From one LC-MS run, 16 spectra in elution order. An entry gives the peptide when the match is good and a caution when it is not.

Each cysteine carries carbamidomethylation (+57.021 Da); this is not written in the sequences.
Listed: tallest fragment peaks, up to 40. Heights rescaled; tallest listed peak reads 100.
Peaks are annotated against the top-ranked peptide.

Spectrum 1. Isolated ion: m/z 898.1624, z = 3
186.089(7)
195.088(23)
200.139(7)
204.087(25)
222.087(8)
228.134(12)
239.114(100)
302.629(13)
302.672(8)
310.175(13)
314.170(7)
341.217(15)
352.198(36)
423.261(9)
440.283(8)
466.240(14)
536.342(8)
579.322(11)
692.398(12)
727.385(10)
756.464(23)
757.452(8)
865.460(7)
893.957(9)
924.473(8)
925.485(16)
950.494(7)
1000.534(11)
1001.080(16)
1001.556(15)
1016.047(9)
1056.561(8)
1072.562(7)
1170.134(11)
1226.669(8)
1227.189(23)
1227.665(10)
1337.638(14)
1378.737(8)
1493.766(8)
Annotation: 195.088 int. GH; 200.139 int. IN-CO; 228.134 int. IN; 239.114 b2+; 310.175 y2+; 341.217 int. INL; 352.198 b3+; 423.261 y3+; 440.283 int. NLIV; 466.240 b4+; 536.342 y4+; 579.322 b5+; 692.398 b6+; 865.460 y16++; 893.957 y17++; 950.494 y18++; 1000.534 b20-H2O++; 1001.556 y9-H2O+; 1056.561 y20++; 1170.134 y22++; 1226.669 y23++; 1378.737 y13+; 1493.766 y14+
Match: THINLIVIGHVDSGKSTSTGHLIYK with an M+2 precursor
Confidence: confident, 99%
Could also be: none close
Modified residues: none | Share of listed intensity explained: 63%

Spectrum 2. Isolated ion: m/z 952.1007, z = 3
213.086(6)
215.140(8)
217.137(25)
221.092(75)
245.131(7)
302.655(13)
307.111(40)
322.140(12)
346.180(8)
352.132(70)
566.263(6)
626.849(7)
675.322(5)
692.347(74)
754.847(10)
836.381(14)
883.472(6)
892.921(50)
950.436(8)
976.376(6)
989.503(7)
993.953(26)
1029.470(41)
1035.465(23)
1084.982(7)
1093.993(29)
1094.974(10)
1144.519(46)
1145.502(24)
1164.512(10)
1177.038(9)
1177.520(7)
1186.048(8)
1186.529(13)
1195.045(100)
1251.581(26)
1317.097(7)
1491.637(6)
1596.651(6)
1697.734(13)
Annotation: 215.140 int. IT; 217.137 int. MI-CO; 221.092 b2+; 245.131 int. MI; 346.180 int. MIT; 352.132 b3+; 566.263 b5+; 675.322 y5-NH3+; 692.347 y5+; 754.847 y12++; 836.381 y13++; 892.921 y14++; 950.436 y15++; 993.953 y16++; 1029.470 y17++; 1035.465 y8+; 1084.982 y18-H2O++; 1093.993 y18++; 1144.519 y19++; 1145.502 b20++; 1164.512 y9+; 1186.529 y20-NH3++; 1195.045 y20++; 1251.581 y21++; 1317.097 y22++
Match: GYMITTEASDLYSTREPMDQFNQR with an M+1 precursor
Confidence: confident, 99%
Could also be: none close
Modified residues: none | Share of listed intensity explained: 82%

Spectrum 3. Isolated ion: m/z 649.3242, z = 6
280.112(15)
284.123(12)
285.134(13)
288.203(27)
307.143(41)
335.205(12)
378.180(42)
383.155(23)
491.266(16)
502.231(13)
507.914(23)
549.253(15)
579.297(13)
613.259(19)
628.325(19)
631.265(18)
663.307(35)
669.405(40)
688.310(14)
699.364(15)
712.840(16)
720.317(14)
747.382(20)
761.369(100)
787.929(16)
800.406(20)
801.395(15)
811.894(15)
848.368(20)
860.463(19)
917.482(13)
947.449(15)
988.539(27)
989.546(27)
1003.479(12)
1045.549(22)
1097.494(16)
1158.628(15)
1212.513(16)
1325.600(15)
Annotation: 284.123 int. PGE; 307.143 y2+; 378.180 y3+; 383.155 b4-H2O+; 491.266 y4+; 507.914 y13+++; 549.253 y9++; 628.325 y5+; 631.265 b6-H2O+; 663.307 y11++; 699.364 y6+; 712.840 y12++; 720.317 b7+; 761.369 y13++; 800.406 y7+; 811.894 y14++; 848.368 b8+; 947.449 b9+; 1097.494 y9+; 1212.513 y10+; 1325.600 y11+
Match: EAAEFTAQVIVLNHPGEIGAGYTPVLDCHTAHIACK with an M+1 precursor
Confidence: probable, 85%
Could also be: none close
Modified residues: only the fixed ones | Share of listed intensity explained: 59%

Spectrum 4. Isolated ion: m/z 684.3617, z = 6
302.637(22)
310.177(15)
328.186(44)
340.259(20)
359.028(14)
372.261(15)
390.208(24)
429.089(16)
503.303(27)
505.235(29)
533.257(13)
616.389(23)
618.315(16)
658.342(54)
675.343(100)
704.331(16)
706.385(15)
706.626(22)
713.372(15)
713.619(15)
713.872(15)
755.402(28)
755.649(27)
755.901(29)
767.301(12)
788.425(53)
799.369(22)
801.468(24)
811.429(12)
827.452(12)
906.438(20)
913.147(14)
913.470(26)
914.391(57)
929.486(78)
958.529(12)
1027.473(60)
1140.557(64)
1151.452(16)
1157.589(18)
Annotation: 372.261 y3+; 503.303 y4+; 616.389 y5+; 801.468 y7+; 827.452 b7+; 913.147 b25+++
Match: KKEVVQDVTLHDLDIANARPQGGHDIVSMMGQLMKPK with an M+2 precursor
Confidence: possible, 55%
Could also be: none close

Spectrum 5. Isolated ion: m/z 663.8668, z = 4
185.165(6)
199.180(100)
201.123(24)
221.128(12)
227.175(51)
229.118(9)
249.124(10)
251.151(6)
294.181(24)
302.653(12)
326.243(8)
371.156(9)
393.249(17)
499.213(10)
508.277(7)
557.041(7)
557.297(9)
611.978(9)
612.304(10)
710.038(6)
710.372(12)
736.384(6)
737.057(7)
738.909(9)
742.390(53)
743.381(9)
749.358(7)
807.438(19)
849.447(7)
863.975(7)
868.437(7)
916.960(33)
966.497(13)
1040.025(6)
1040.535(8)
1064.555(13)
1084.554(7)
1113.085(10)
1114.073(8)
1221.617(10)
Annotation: 199.180 a2+; 201.123 int. VT; 227.175 b2+; 229.118 int. ID; 251.151 int. IH; 294.181 y2+; 326.243 b3+; 371.156 int. PGSE; 393.249 y3+; 499.213 int. PGSEQ; 508.277 y4+; 710.038 y19+++; 710.372 y19+++ 13C; 738.909 y13++; 742.390 y20+++; 807.438 y14++; 863.975 y15++; 1064.555 y19++; 1113.085 y20++
Match: LIVTPGSEQIHATIERDGLIDVFK with an M+1 precursor
Confidence: probable, 90%
Could also be: none close
Modified residues: none | Share of listed intensity explained: 66%

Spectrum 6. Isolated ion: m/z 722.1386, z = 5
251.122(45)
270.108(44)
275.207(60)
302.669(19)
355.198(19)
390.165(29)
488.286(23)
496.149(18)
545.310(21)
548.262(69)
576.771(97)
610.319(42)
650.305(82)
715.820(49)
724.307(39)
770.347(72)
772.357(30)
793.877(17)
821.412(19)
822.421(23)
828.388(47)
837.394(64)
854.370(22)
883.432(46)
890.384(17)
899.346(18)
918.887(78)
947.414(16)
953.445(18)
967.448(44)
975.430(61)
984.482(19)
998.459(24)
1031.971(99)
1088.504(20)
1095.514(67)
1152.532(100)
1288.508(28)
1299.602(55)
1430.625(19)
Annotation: 270.108 int. GPD; 275.207 y2+; 355.198 int. KPE; 390.165 int. PYE; 496.149 int. CGYD; 548.262 y9++; 576.771 y10++; 610.319 y5+; 650.305 y11++; 715.820 y12++; 770.347 y6+; 793.877 b14++; 828.388 b15-H2O++; 837.394 b15++; 883.432 y7+; 967.448 b17++; 998.459 y8+; 1031.971 b18++; 1088.504 b19++; 1095.514 y9+; 1152.532 y10+; 1299.602 y11+
Match: LLGESFKPEDFHGESPYEIMFGPDICGYDKK with an M+1 precursor
Confidence: probable, 90%
Could also be: none close
Modified residues: only the fixed ones | Share of listed intensity explained: 69%

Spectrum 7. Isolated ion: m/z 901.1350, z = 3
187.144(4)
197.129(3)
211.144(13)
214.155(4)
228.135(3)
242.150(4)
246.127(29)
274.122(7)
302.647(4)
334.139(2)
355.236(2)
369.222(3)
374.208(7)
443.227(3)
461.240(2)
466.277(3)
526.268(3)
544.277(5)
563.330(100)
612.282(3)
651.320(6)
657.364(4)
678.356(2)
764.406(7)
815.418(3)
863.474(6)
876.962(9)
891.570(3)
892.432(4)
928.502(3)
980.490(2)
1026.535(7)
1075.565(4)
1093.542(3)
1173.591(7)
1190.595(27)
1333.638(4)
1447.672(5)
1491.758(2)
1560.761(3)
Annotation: 211.144 int. IP; 214.155 int. LQ-CO; 228.135 int. NL; 242.150 int. LQ; 246.127 a2+; 274.122 b2+; 369.222 y3+; 374.208 int. PLY; 461.240 y8-NH3++; 466.277 y4+; 563.330 y5+; 678.356 y6+; 876.962 y15++; 1075.565 y9+
Match: CIPLYSTLPPNLQQHIFDPPPPR with an M+1 precursor
Confidence: probable, 90%
Could also be: none close
Modified residues: only the fixed ones | Share of listed intensity explained: 61%

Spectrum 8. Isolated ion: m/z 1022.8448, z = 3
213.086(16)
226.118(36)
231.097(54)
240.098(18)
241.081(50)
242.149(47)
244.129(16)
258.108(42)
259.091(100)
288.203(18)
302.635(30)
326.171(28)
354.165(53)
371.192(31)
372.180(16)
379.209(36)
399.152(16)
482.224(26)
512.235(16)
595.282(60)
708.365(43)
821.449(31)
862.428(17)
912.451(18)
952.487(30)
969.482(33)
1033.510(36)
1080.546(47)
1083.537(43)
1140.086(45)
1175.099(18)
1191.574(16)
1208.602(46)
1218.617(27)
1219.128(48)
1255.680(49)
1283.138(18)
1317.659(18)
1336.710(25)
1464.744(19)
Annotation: 231.097 a2+; 240.098 int. QE-H2O; 241.081 b2-H2O+; 242.149 int. LQ; 258.108 int. QE; 259.091 b2+; 354.165 b3-H2O+; 371.192 int. ELQ; 372.180 b3+; 379.209 y3+; 482.224 b4-H2O+; 595.282 y5+; 708.365 y6+; 821.449 y7+; 912.451 y15++; 952.487 y8+; 1033.510 y17++; 1080.546 y9+; 1175.099 y20++; 1191.574 y10-NH3+; 1208.602 y10+; 1218.617 y21++; 1219.128 y21++ 13C; 1283.138 y22++; 1336.710 y11+; 1464.744 y12+
Match: EELQESALVELTEEQKQQMLLSEGFR with an M+2 precursor
Confidence: confident, 99%
Could also be: none close
Modified residues: none | Share of listed intensity explained: 72%

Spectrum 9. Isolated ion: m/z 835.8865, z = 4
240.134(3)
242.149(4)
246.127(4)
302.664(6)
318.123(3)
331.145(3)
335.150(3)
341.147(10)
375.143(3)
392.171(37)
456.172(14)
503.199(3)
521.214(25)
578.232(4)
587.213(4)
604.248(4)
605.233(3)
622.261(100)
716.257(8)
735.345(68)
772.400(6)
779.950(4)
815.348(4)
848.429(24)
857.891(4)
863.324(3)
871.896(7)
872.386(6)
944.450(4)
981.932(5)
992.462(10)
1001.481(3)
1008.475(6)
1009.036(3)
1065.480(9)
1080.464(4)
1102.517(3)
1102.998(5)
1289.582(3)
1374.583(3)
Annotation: 242.149 b3+; 318.123 y2-NH3+; 331.145 int. GCL; 335.150 y2+; 341.147 int. PNE; 375.143 y3-NH3+; 392.171 y3+; 456.172 int. PNED; 503.199 y4-H2O+; 521.214 y4+; 587.213 int. PNEDM; 604.248 y5-H2O+; 605.233 y5-NH3+; 622.261 y5+; 716.257 int. PNEDME; 735.345 y6+; 848.429 y7+; 992.462 b18++; 1065.480 y9+; 1102.517 b20++
Match: AGLPNEDMEFVQFHPTGIYGAGCLITEGCR with an M+1 precursor
Confidence: probable, 90%
Could also be: none close
Modified residues: only the fixed ones | Share of listed intensity explained: 80%

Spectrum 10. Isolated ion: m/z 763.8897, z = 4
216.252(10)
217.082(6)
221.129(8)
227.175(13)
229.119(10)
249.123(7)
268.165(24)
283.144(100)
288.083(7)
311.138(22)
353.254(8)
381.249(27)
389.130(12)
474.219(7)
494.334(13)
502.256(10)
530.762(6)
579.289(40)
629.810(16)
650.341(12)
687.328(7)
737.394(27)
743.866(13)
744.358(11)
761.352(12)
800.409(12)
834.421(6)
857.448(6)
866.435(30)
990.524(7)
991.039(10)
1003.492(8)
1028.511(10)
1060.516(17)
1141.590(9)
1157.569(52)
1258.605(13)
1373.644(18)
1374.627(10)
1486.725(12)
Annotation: 217.082 int. DT; 221.129 int. FT-CO; 227.175 int. LL; 229.119 int. DL; 249.123 int. FT; 268.165 int. PGL; 283.144 a2+; 288.083 int. GDD; 311.138 b2+; 381.249 int. PGLL; 389.130 int. TGDD; 494.334 int. PGLLI; 502.256 y8++; 530.762 y9++; 579.289 y10++; 629.810 y11++; 687.328 y12++; 737.394 y6+; 743.866 y13++; 800.409 y14++; 866.435 y7+; 990.524 y18++; 1003.492 y8+; 1060.516 y9+; 1157.569 y10+; 1258.605 y11+; 1373.644 y12+; 1486.725 y13+
Match: YFTGDDLKMPGLLIIDTPGHESFTNLR with an M+2 precursor
Confidence: probable, 90%
Could also be: none close
Modified residues: none | Share of listed intensity explained: 83%

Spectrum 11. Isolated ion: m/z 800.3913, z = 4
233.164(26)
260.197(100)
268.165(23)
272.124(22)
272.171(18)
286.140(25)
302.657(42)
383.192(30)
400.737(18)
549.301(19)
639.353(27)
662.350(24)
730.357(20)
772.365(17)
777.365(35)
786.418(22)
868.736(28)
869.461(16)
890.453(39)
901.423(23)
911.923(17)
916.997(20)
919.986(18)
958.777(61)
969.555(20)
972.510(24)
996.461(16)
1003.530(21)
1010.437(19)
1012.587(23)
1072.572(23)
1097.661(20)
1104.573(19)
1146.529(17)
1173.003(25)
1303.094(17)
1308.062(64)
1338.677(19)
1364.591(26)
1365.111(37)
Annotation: 260.197 y2+; 268.165 int. PIG; 272.124 int. GDV; 286.140 int. IGD; 383.192 int. PIGD; 730.357 y6+; 901.423 y23+++; 911.923 y15++; 958.777 y25+++; 996.461 y26+++
Match: LPIGDVATQFFADRDMFCAGRVPEEDLK with an M+1 precursor
Confidence: possible, 60%
Could also be: none close

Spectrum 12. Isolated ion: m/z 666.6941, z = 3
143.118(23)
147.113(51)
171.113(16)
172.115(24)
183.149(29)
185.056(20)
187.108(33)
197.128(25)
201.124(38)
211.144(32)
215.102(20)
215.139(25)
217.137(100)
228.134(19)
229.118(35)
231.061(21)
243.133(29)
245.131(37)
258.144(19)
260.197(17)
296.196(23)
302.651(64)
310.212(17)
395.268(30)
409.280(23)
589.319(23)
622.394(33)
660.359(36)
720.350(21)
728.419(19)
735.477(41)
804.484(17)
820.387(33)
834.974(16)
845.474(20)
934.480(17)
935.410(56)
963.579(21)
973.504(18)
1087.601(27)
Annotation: 147.113 y1+; 183.149 a2+; 211.144 b2+; 228.134 int. GGL; 260.197 y2+; 296.196 int. PVV; 310.212 b3+; 395.268 int. PVVV; 409.280 b4+; 589.319 y5+; 622.394 b7+; 660.359 y6+; 735.477 b8+; 820.387 y7+; 935.410 y8+; 963.579 b10+
Match: LPVVVGGLLDVDCADDVIK with an M+1 precursor
Confidence: confident, 99%
Could also be: none close
Modified residues: only the fixed ones | Share of listed intensity explained: 41%

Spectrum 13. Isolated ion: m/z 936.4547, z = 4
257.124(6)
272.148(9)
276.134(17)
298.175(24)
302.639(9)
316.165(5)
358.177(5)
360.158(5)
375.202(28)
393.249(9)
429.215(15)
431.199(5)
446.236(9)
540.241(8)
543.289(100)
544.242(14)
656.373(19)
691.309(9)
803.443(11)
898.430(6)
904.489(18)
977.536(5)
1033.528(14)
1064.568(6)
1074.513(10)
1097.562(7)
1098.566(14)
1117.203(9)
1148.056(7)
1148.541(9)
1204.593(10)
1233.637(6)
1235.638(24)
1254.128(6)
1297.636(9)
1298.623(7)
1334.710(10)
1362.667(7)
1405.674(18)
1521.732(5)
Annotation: 257.124 int. QQ; 272.148 y5++; 276.134 int. FQ; 358.177 b3-NH3+; 375.202 b3+; 446.236 y4+; 543.289 y5+; 656.373 y6+; 803.443 y7+; 898.430 y15++; 904.489 y8+; 1033.528 y9+; 1074.513 y18-H2O++; 1204.593 y20++; 1233.637 y11+; 1254.128 y21++; 1297.636 y22++; 1405.674 y24++; 1521.732 y13+
Match: NLFQQSNVSESVLEQIEHHCQSLETFLPPSSR with an M+2 precursor
Confidence: likely, 70%
Could also be: NLFQQSN[Deamidated]VSESVLEQIEHHCQSLETFLPPSSR with an M+1 precursor, unlikely, 10%
Deamidation and a 13C precursor both add about 1 Da.

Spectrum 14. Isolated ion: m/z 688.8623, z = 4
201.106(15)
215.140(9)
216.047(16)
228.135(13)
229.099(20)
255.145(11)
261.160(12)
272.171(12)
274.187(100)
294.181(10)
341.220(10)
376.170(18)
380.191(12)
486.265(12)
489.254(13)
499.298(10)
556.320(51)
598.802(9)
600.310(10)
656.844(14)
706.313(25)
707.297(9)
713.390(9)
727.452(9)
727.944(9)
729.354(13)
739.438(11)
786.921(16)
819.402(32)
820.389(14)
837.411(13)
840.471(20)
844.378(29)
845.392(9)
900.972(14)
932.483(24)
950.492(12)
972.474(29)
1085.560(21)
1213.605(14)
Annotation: 201.106 int. PM-CO; 215.140 int. TI; 228.135 int. VQ; 229.099 int. PM; 261.160 int. FL; 274.187 y2+; 341.220 int. LVQ; 376.170 int. PMF; 380.191 int. IEH; 486.265 y4+; 489.254 int. LPMF; 598.802 y10-NH3++; 600.310 y5+; 656.844 y11++; 706.313 b6-H2O+; 707.297 b6-NH3+; 713.390 y12++; 729.354 y6+; 786.921 y13++; 819.402 b7-H2O+; 820.389 b7-NH3+; 837.411 b7+; 844.378 y7+; 900.972 y15++; 932.483 b8-H2O+; 950.492 b8+; 972.474 y8+; 1085.560 y9+; 1213.605 y10+
Match: ENTIEHLLPMFLVQLKDENPDVR with an M+2 precursor
Confidence: confident, 99%
Could also be: none close
Modified residues: none | Share of listed intensity explained: 76%

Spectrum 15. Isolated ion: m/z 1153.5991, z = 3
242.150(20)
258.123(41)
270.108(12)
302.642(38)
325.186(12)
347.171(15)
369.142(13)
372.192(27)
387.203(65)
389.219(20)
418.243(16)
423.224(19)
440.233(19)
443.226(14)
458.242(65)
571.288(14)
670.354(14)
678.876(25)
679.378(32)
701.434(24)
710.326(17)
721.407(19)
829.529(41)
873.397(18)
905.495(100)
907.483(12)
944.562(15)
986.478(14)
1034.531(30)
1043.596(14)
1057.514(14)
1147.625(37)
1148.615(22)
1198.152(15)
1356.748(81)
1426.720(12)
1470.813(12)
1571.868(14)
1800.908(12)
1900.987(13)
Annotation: 270.108 int. GPD; 325.186 int. PNI; 387.203 b3+; 418.243 y4+; 440.233 b4-H2O+; 458.242 b4+; 678.876 y13++; 679.378 y13++ 13C; 701.434 y7+; 829.529 y8+; 944.562 y9+; 1356.748 y13+
Match: SIWAFGPDSTGPNILVDDTLPSEVDKGLLGSVR with an M+3 precursor
Confidence: possible, 55%
Could also be: SIWAFGPDSTGPN[Deamidated]ILVDDTLPSEVDKGLLGSVR with an M+2 precursor, unlikely, 35%
Deamidation and a 13C precursor both add about 1 Da.

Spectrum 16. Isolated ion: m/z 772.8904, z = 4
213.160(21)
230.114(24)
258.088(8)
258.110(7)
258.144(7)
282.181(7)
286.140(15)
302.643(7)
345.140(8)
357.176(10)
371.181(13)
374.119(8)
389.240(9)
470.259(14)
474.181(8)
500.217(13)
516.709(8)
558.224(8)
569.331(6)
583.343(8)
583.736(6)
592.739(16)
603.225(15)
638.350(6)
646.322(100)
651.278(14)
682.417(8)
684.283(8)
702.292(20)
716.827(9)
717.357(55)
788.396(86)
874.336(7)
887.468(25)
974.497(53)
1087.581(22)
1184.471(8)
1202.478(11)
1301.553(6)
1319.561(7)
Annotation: 213.160 int. VI; 230.114 b2+; 258.088 int. PC; 258.110 int. AGE; 258.144 y2-H2O+; 286.140 int. EVG; 345.140 b3+; 357.176 int. AGEV; 374.119 int. DEE; 389.240 y3+; 474.181 b4+; 500.217 int. PCLE; 603.225 b5+; 646.322 y5+; 684.283 b6-H2O+; 702.292 b6+; 717.357 y6+; 788.396 y7+; 874.336 b8+; 887.468 y8+; 974.497 y9+; 1087.581 y10+; 1202.478 b12-H2O+; 1301.553 b13-H2O+; 1319.561 b13+
Match: TQDEEVGDGTTSVIVLAGEVLSVAAPCLEK with an M+1 precursor
Confidence: probable, 90%
Could also be: none close
Modified residues: only the fixed ones | Share of listed intensity explained: 80%

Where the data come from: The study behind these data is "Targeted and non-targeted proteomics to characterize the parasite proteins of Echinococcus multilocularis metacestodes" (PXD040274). Sample origin: Echinococcus multilocularis. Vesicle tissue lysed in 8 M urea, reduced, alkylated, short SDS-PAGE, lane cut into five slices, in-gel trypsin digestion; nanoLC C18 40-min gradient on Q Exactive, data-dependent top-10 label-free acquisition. Recorded for this sample: material: metacestode vesicle tissue; method: nanoLC C18, Q Exactive, data-dependent label-free. Digestion protease: trypsin. Fragmentation was carried out by HCD.